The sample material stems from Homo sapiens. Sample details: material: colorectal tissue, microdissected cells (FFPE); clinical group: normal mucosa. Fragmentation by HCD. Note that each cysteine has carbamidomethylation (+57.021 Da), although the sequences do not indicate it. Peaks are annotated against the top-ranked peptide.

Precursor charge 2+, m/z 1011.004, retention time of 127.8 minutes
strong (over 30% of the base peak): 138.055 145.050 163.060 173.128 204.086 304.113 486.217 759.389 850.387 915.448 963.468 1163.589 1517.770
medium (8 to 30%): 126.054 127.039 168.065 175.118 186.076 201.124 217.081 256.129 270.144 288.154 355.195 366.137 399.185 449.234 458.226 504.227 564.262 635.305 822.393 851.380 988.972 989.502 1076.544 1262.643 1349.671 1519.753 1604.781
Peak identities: 449.234 y4, 564.262 y5 +D, 635.305 y6 +A, 850.387 y8 +SQ, 963.468 y9 +L, 1076.544 y10 +I, 1163.589 y11 +S, 1262.643 y12 +V, 1349.671 y13 +S, 1517.770 y15 +PA, 759.389 y15++, 1604.781 y16 +S, 201.124 b2 +SL, 288.154 b3 +S, 504.227 b5 +ES, 270.144 b3-H2O, 399.185 b4-H2O, 486.217 b5-H2O, 173.128 a2, 217.081 int SE, 256.129 int SPA, 304.113 int SES, 355.195 int PASV
Top hit: SLSESPASVSILSQADNTSK (confident, 99%)
Mods: none
Formula: C83H141N23O35
Theoretical neutral mass: 2019.9960 Da
Matched intensity: 60%
Protein: IgGFc-binding protein (FCGBP, Q9Y6R7)
Residues whose order the peaks leave open: S1-L2, P6-A7, S13-Q14, N17-K20